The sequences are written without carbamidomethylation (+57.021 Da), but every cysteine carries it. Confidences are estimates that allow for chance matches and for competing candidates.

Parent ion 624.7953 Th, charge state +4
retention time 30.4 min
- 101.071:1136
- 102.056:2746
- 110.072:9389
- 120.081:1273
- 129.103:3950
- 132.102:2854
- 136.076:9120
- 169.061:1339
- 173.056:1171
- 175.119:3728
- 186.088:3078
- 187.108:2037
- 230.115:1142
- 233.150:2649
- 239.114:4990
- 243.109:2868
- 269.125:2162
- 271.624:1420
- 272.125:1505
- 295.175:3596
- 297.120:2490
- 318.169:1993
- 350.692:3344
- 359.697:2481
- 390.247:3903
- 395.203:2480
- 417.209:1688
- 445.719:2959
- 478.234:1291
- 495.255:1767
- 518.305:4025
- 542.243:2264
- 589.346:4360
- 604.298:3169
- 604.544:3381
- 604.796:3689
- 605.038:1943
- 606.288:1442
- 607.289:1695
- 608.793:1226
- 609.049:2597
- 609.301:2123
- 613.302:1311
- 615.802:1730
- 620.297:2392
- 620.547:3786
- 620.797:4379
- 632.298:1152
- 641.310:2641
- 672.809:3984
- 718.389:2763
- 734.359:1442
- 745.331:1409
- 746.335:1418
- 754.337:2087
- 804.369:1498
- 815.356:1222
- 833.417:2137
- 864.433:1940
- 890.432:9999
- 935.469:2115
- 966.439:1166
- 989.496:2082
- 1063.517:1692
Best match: HTGVM(+15.99)VGM(+15.99)GQKDAYVGDEAQSKR, 0.99
Mods: oxidation on M5 and oxidation on M8; Monoisotopic mass: 2495.1533 Da; Mass error: -0.5 ppm; Bonds covered: 14 of 22; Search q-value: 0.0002; Precursor neutral mass: 2495.152 Da
What each peak is:
m/z 101.07: Q immonium
m/z 102.06: E immonium
m/z 110.07: H immonium
m/z 136.08: Y immonium
m/z 173.06: int GD
m/z 175.12: y1+
m/z 186.09: int GQ
m/z 239.11: b2+
m/z 271.62: b5++
m/z 272.13: int VGD
m/z 295.18: y5++
m/z 350.69: y6-H2O++
m/z 359.70: y6++
m/z 390.25: y3+
m/z 395.20: b4+
m/z 417.21: y7++
m/z 445.72: y8++
m/z 478.23: int KDAY
m/z 495.26: y9++
m/z 518.31: y4+
m/z 542.24: b5+
m/z 589.35: y5+
m/z 608.79: p-CH4SO++++
m/z 609.05: p-CH4SO++++ isotope
m/z 609.30: p-CH4SO++++ 2nd isotope
m/z 620.30: p-H2O++++
m/z 620.55: p-NH3++++
m/z 620.80: p-NH3++++ isotope
m/z 641.31: b6+
m/z 672.81: b13++
m/z 718.39: y6+
m/z 734.36: y20+++
m/z 745.33: b14-H2O++
m/z 754.34: b14++
m/z 833.42: y7+
m/z 890.43: y8+
m/z 989.50: y9+

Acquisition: Sample source (organism): Marchantia polymorpha. The peptides come from proteins digested with trypsin. Spectra from Q Exactive, fragmentation method HCD.